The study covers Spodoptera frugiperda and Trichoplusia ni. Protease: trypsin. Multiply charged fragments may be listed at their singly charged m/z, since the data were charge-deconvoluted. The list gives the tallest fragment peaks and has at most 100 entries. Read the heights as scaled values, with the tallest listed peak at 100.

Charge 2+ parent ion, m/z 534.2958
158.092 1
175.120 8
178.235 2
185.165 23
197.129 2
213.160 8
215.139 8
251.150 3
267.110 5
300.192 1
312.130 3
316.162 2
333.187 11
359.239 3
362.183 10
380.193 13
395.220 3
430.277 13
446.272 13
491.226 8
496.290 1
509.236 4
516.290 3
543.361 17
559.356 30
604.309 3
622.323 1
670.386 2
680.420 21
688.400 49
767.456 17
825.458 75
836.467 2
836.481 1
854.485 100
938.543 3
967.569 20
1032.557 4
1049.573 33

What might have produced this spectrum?
ELHELISAR (99%)

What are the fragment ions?
158.092,y1-NH3
175.120,y1
215.139,a2
251.150,LH internal
267.110,HE internal
316.162,y3-NH3
333.187,y3
362.183,b3-H2O
380.193,b3
446.272,y4
491.226,b4-H2O
509.236,b4
559.356,y5
604.309,b5-H2O
622.323,b5
670.386,y6-H2O
688.400,y6
825.458,y7
938.543,y8

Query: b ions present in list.
b3, b4 and b5.

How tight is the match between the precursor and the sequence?
The mass error is -0.1 ppm, as the calculated m/z is 534.2958.

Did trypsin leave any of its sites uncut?
None were missed.